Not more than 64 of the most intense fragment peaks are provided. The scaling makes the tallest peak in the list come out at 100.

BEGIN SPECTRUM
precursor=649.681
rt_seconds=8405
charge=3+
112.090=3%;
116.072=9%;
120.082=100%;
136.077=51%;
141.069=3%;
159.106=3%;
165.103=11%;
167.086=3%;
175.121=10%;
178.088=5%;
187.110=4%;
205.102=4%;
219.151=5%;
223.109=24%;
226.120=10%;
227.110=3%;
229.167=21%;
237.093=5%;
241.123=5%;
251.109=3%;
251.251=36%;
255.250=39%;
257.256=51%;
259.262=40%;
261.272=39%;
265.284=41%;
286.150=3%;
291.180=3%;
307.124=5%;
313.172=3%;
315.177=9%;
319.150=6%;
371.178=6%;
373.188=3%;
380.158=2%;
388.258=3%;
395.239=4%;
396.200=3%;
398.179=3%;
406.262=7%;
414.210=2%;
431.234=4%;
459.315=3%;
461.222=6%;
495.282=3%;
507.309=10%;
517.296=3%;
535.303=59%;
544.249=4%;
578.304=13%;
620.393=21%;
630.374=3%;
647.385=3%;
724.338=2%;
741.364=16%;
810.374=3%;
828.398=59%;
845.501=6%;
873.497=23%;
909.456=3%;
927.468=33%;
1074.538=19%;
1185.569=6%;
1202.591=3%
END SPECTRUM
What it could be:
1. (tmtpro)-TELPQFVSYFQQR [0.99]
PTMs: a TMTpro tag on the N-terminus
Intensity explained: 52%
From protein: Tubulin tyrosine ligase-like family, member 12 (Ttll12, G3HXU0)
Location: 406-418
Neutral mass: 1946.021 Da
Residues the ladder does not order: L3-P4
Peaks accounted for: 120.082: immonium F | 136.077: immonium Y | 175.121: y1 | 226.120: PQ internal | 286.150: y2-NH3 | 373.188: PQF internal | 406.262: b1 | 414.210: y3-NH3 | 431.234: y3 | 507.309: a2 | 517.296: b2-H2O | 535.303: b2 | 578.304: y4 | 620.393: a3 | 630.374: b3-H2O | 724.338: y5-NH3 | 741.364: y5 | 828.398: y6 | 845.501: a5 | 873.497: b5 | 909.456: y7-H2O | 927.468: y7 | 1074.538: y8 | 1185.569: y9-NH3 | 1202.591: y9

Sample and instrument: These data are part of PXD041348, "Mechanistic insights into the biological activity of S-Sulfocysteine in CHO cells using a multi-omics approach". The sample derives from Cricetulus griseus. Sample details: run type: fraction series; strain: CHO-K1 GS; material: cells; extract: tryptic peptides, high pH reversed-phase fraction; fraction: fraction 4. Peptides were produced with trypsin as the protease. Analysis was carried out on timsTOF Pro.